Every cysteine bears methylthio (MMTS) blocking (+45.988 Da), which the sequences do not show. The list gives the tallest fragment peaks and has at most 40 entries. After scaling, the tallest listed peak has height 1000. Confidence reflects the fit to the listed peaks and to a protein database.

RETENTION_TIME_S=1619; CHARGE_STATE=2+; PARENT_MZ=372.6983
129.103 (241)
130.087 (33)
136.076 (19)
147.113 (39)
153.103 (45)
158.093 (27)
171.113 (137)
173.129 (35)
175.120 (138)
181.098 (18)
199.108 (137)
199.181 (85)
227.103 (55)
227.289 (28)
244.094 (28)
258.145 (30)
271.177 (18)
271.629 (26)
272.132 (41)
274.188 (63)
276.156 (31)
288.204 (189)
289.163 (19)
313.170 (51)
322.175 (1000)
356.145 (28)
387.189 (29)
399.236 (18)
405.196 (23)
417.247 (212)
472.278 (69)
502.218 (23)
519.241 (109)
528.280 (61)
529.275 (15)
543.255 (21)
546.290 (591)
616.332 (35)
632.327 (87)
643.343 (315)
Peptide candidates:
* TPENVGK, probability 98%
Chemical formula: C31H53N9O12 | Precursor mass error: +0.9 ppm | Explained intensity: 70% | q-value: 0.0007 | Precursor neutral mass: 743.382 Da
Annotation: y(1) (147.113), y(4) (417.247), y(5) (546.290), y(6) (643.343), y(6) 2+ (322.175), b(2) (199.108), y(1)-H2O (129.103), y(1)-NH3 (130.087), y(4)-H2O (399.236), y(5)-H2O (528.280), y(6)-H2O 2+ (313.170), b(2)-H2O (181.098), a(2) (171.113), internal-PE (227.103), internal-EN (244.094)

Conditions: Taxonomy: Arabidopsis thaliana. The sample: strain: Col-0; material: seedlings, 7-day-old; extract: streptavidin pull-down of biotinylated proteins, on-bead trypsin digest. Proteolysis was carried out with trypsin. MS instrument: Orbitrap Exploris 480 | fragmentation: HCD.